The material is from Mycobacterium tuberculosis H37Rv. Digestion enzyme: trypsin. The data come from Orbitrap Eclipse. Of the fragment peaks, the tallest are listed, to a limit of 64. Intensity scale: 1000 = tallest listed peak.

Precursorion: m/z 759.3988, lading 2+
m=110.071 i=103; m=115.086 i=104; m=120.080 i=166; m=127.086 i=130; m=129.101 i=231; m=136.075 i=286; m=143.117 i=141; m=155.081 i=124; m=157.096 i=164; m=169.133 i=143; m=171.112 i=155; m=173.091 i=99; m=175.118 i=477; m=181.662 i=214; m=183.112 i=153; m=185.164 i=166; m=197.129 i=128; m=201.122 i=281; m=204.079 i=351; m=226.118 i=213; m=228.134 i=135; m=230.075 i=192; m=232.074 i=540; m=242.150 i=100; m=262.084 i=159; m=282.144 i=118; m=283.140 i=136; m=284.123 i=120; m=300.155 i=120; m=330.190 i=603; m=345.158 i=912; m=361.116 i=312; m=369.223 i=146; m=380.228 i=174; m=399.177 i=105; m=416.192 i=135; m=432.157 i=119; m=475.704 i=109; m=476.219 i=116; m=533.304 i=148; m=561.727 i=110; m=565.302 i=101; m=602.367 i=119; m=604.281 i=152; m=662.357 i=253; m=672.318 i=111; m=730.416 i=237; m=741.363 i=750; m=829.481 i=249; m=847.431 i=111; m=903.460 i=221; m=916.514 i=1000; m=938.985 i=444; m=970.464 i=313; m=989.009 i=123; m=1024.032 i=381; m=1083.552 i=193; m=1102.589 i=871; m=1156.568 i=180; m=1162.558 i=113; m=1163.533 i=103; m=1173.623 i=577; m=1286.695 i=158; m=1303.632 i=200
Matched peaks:
y1+ 175.118
a2+ 204.079
b2+ 232.074
b3+ 345.158
b4+ 416.192
y6+ 602.367
y7+ 730.416
y8+ 829.481
y9+ 916.514
y10+ 1102.589
y11+ 1173.623
y12+ 1286.695
Best hit: C(+57.02)ALAWSVQTAALAR (confidence 0.99)
PTMs: carbamidomethylation on C1 | Molecular formula: C66H108N20O19S | Calculated monoisotopic mass: 1516.7820 Da | Cleavages seen: 8 of 13 | From protein: Ribose-5-phosphate isomerase B (rpiB, P9WKD7) | Residues: 87-100 | Taxon: Mycobacterium tuberculosis | Order taken from the database: C1-A2, T9-A13
Likely co-fragmented peptide: NDMAVLEAEGYITQPHTSSGR (3+), giving b2+ 230.075, b3+ 361.116, y7+ 741.363, y9+ 970.464, y10+ 1083.552, y12+ 1303.632